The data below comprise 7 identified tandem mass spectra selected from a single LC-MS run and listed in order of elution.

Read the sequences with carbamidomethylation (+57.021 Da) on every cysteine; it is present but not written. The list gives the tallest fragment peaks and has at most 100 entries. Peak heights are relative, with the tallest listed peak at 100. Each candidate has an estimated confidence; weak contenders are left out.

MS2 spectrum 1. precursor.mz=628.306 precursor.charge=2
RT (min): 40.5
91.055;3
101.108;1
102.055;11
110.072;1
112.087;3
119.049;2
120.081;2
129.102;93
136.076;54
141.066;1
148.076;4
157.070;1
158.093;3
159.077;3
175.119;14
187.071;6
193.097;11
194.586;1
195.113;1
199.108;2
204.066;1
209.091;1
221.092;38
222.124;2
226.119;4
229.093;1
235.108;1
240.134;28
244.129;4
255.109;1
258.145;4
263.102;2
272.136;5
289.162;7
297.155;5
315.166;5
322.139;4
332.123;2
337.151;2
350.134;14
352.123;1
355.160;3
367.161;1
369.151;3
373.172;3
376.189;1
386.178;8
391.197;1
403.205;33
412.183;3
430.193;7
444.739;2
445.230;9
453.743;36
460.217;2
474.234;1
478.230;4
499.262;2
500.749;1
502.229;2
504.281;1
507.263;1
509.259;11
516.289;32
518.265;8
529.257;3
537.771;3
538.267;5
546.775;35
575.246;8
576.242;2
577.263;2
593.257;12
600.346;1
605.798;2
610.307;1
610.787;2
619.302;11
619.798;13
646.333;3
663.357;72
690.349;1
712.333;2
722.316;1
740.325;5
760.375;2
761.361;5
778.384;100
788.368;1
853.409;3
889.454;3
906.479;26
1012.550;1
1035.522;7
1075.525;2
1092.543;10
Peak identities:
101.108 immonium K
102.055 immonium E
112.087 immonium R-NH3
120.081 immonium F
136.076 immonium Y
158.093 y1-NH3+
159.077 GE-CO internal
175.119 y1+
187.071 GE internal
193.097 a2+
221.092 b2+
229.093 NN internal
235.108 DF-CO internal
240.134 EK-H2O internal
244.129 KD internal
258.145 EK internal
263.102 DF internal
272.136 y2-NH3+
289.162 y2+
297.155 GEK-H2O internal
315.166 GEK internal
322.139 a3+
332.123 b3-H2O+
350.134 b3+
355.160 EKD-H2O internal
373.172 EKD internal
376.189 DFI internal
386.178 y3-NH3+
391.197 KDF internal
403.205 y3+
430.193 GEKD internal
444.739 y7-H2O++
445.230 y7-NH3++
453.743 y7++
460.217 b4-H2O+
478.230 b4+
499.262 y4-NH3+
504.281 KDFI internal
509.259 y8-H2O++
516.289 y4+
518.265 y8++
537.771 y9-H2O++
538.267 y9-NH3++
546.775 y9++
575.246 b5-H2O+
593.257 b5+
619.302 prec-H2O++
619.798 prec-NH3++
646.333 y5-NH3+
663.357 y5+
712.333 a6+
722.316 b6-H2O+
740.325 b6+
760.375 y6-H2O+
761.361 y6-NH3+
778.384 y6+
853.409 b7+
889.454 y7-NH3+
906.479 y7+
1035.522 y8+
1075.525 y9-NH3+
1092.543 y9+
Call: YGEKDFINNR
Confidence in the match: 0.99
Lower-ranked matches: none in contention

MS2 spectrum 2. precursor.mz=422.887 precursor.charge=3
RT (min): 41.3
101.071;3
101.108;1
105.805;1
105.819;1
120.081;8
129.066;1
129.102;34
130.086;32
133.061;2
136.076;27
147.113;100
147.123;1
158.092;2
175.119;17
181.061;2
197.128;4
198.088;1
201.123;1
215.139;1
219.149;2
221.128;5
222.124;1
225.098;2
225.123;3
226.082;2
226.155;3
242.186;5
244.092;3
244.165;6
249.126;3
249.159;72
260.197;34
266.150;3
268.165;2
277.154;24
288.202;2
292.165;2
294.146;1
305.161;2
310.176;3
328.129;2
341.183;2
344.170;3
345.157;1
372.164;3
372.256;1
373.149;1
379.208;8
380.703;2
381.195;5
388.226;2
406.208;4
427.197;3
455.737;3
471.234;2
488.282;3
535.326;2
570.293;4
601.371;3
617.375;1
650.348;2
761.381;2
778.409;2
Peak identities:
101.071 a1+
101.108 immonium K
120.081 immonium F
129.102 y1-H2O+
130.086 y1-NH3+
136.076 immonium Y
147.113 y1+
225.098 b2-H2O+
226.082 b2-NH3+
226.155 y2-H2O+
244.092 QD internal
244.165 y2+
268.165 y4++
292.165 YK internal
372.164 b3-H2O+
373.149 b3-NH3+
380.703 y6-H2O++
381.195 y6-NH3++
471.234 b4-H2O+
535.326 y4+
650.348 y5+
761.381 y6-NH3+
778.409 y6+
Call: QNFVQDYKPK
Confidence in the match: 0.99
Lower-ranked matches: none in contention

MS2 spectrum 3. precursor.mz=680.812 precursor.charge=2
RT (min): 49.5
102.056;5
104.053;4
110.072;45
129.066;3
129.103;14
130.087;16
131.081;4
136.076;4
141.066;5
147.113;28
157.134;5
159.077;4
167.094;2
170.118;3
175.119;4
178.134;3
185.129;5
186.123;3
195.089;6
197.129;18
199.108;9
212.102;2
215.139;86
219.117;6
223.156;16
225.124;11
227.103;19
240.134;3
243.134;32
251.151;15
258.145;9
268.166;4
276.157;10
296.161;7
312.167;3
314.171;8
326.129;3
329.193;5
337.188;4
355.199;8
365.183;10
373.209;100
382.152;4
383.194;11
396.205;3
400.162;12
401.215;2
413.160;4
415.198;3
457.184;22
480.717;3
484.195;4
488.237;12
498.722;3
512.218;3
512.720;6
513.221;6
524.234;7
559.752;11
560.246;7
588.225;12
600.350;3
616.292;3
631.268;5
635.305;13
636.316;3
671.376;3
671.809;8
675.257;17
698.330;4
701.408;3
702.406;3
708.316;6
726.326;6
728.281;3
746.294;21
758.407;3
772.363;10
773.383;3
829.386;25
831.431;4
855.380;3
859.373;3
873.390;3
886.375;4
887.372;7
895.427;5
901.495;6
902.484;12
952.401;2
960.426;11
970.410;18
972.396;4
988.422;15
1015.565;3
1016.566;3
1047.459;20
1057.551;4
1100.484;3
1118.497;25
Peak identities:
102.056 a1+
104.053 immonium M
110.072 immonium H
129.103 y1-H2O+
130.087 y1-NH3+
131.081 AS-CO internal
141.066 AS-H2O internal
147.113 y1+
157.134 LA-CO internal
159.077 AS internal
167.094 GH-CO internal
185.129 LA internal
195.089 GH internal
199.108 PE-CO internal
215.139 a2+
225.124 b2-H2O+
227.103 PE internal
243.134 b2+
258.145 y2-H2O+
276.157 y2+
296.161 b3-H2O+
314.171 b3+
326.129 MGH internal
355.199 y3-H2O+
373.209 y3+
383.194 b4-H2O+
400.162 HFD internal
413.160 SMGH internal
415.198 y7++
457.184 GHFD internal
480.717 y8++
488.237 y4+
524.234 y9++
559.752 y10++
616.292 y11++
635.305 y5+
671.809 prec-H2O++
698.330 a7+
708.316 b7-H2O+
726.326 b7+
772.363 y6+
829.386 y7+
855.380 b8-H2O+
873.390 b8+
960.426 y8+
970.410 b9-H2O+
988.422 b9+
1047.459 y9+
1100.484 y10-H2O+
1118.497 y10+
Call: ELASMGHFDPEK
Confidence in the match: 0.99
Lower-ranked matches: none in contention

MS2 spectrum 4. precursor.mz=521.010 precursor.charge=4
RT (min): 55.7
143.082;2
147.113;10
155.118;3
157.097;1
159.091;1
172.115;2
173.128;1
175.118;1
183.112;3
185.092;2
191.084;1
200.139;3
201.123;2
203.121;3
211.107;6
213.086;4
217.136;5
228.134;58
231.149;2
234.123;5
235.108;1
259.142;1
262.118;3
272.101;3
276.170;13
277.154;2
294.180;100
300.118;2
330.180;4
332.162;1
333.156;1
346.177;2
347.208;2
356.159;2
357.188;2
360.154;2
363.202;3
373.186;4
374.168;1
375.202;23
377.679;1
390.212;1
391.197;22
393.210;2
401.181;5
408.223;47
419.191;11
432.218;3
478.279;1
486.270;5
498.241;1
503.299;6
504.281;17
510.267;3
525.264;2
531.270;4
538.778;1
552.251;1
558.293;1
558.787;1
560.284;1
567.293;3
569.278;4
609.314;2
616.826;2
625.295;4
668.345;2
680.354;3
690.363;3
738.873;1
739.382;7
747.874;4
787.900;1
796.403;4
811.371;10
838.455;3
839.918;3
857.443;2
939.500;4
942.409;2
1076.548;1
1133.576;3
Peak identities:
147.113 y1+
262.118 a3+
432.218 y4+
531.270 y15+++
538.778 y10++
552.251 y5-NH3+
558.293 y11-H2O++
558.787 y11-NH3++
560.284 y16+++
567.293 y11++
569.278 y5+
616.826 y12++
668.345 y6+
690.363 y13++
738.873 y14-H2O++
739.382 y7+
747.874 y14++
796.403 y15++
838.455 y8+
839.918 y16++
939.500 y9+
1076.548 y10+
1133.576 y11+
Call: ASMISPDFVGHTVAVHNGNK
Confidence in the match: 0.99
Lower-ranked matches: none in contention
Likely co-fragmented peptide: VMWDAYTR [z=2] - y1+ 175.118, y4+ 510.267, y5+ 625.295, y6+ 811.371, y7+ 942.409

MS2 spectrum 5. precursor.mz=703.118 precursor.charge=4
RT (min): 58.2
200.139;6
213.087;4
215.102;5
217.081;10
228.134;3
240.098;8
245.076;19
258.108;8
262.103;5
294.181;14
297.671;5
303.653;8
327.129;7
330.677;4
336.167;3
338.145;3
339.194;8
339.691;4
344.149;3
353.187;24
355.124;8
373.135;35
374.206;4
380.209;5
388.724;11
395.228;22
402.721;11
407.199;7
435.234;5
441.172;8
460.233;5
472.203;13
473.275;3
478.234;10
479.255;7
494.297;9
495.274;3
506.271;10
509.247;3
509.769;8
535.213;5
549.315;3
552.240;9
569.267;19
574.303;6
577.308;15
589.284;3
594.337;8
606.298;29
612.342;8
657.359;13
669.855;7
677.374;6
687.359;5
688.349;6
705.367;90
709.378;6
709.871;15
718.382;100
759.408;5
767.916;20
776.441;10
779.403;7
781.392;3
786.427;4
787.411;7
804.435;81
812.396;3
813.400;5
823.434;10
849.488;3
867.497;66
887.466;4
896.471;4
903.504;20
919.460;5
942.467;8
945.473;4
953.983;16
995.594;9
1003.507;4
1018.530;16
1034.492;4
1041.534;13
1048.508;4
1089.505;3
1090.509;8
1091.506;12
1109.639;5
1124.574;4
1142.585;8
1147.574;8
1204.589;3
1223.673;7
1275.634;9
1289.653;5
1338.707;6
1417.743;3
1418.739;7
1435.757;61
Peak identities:
200.139 QV-CO internal
213.087 PD internal
215.102 VD internal
217.081 DE-CO internal
228.134 QV internal
240.098 EQ-H2O internal
245.076 DE internal
258.108 EQ internal
294.181 y2+
327.129 PDN internal
336.167 PTH internal
353.187 b7++
355.124 DEQ-H2O internal
373.135 DEQ internal
374.206 PIY internal
395.228 y3+
402.721 b8++
435.234 b4+
441.172 PDNN internal
472.203 VDEQ internal
473.275 PIYV internal
479.255 y12+++
494.297 y4+
506.271 b5+
509.769 b10++
549.315 a6+
569.267 PDNNK internal
577.308 b6+
606.298 PTHAAQ internal
612.342 y10++
657.359 y5+
669.855 y11++
677.374 a7+
687.359 b7-H2O+
705.367 b7+
709.378 y12-H2O++
709.871 y12-NH3++
718.382 y12++
759.408 y13-NH3++
767.916 y13++
776.441 a8+
786.427 b8-H2O+
787.411 b8-NH3+
804.435 b8+
823.434 y14-NH3++
849.488 y7-H2O+
867.497 y7+
887.466 y15-H2O++
896.471 y15++
903.504 b9+
945.473 y16-NH3++
953.983 y16++
995.594 y8+
1003.507 y17++
1018.530 b10+
1109.639 y9+
1147.574 b11+
1223.673 y10+
1275.634 b12+
1338.707 y11+
1417.743 y12-H2O+
1418.739 y12-NH3+
1435.757 y12+
Call: VPTHAAQVVDEQVPDNNKPIYVTFK
Confidence in the match: 0.99
Lower-ranked matches: none in contention

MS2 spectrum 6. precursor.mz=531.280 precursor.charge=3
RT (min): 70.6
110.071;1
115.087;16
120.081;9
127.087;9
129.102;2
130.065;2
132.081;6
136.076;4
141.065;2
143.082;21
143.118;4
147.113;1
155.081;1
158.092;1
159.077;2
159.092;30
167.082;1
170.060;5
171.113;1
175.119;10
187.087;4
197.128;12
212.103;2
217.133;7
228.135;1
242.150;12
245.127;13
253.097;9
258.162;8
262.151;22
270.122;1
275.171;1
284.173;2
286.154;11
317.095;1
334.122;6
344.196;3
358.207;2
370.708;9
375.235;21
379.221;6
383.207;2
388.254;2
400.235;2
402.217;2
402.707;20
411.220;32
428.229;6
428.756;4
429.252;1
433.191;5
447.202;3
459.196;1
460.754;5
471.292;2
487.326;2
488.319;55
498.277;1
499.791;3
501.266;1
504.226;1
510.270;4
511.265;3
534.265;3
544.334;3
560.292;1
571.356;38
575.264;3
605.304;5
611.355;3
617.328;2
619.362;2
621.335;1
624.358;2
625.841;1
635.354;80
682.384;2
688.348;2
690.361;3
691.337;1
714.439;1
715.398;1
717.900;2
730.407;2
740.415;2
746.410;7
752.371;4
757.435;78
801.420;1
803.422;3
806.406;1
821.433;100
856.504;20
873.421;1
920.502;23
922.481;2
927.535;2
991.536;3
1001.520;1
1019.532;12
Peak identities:
110.071 immonium H
120.081 immonium F
129.102 y1-H2O+
136.076 immonium Y
141.065 b2-H2O+
147.113 y1+
159.077 b2+
212.103 b3-H2O+
284.173 y2+
501.266 y9-H2O++
510.270 y9++
534.265 y4+
605.304 y5+
752.371 y6+
922.481 y8+
1001.520 y9-H2O+
1019.532 y9+
Call: ASAPFVPGLFASYHK
Confidence in the match: 0.90
Lower-ranked matches: none in contention
Likely co-fragmented peptide: AAVWM[Oxidation]LLSR [z=2] - b2+ 143.082, y1+ 175.119, b3+ 242.150, y2+ 262.151, y3+ 375.235, b4+ 428.229, y4+ 488.319, b5+ 575.264, y5+ 635.354, b6+ 688.348, y6+ 821.433, y7+ 920.502, y8+ 991.536

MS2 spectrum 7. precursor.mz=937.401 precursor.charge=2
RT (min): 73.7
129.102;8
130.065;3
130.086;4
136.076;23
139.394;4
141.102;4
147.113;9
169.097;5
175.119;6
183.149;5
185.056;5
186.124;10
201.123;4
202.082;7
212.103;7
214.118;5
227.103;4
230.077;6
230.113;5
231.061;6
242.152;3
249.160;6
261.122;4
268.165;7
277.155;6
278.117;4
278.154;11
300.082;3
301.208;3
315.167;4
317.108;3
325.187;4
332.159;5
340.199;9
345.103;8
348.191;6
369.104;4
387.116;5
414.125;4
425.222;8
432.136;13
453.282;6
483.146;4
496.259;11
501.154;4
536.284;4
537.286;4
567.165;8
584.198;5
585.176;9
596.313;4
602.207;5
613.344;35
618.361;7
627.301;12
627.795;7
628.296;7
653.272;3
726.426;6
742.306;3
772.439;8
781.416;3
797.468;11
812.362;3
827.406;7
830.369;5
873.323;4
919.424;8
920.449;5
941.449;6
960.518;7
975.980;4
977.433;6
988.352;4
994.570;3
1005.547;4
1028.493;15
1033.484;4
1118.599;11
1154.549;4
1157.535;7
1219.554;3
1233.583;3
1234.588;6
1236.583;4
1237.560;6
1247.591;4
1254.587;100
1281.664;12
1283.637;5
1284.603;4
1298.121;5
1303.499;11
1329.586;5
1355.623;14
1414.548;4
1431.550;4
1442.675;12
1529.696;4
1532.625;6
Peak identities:
129.102 y1-H2O+
130.086 y1-NH3+
147.113 y1+
231.061 b2+
278.154 y2+
315.167 NSL internal
317.108 a3+
345.103 b3+
414.125 b4-H2O+
425.222 y3+
432.136 b4+
496.259 y4+
501.154 b5-H2O+
602.207 b6-H2O+
627.301 y5+
627.795 y11++
628.296 PESNSL internal
827.406 y7+
941.449 y8+
1028.493 y9+
1157.535 y10+
1236.583 y11-H2O+
1237.560 y11-NH3+
1254.587 y11+
1355.623 y12+
1442.675 y13+
1529.696 y14+
Call: DDNSSTPESNSLMAFMK
Confidence in the match: 0.99
Lower-ranked matches: none in contention

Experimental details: The material is from Segatella baroniae B14. Conditions of this sample: strain: B14; material: cells; medium: M2-B. The peptides result from digestion with trypsin. Instrument and fragmentation method: Q Exactive HF, HCD.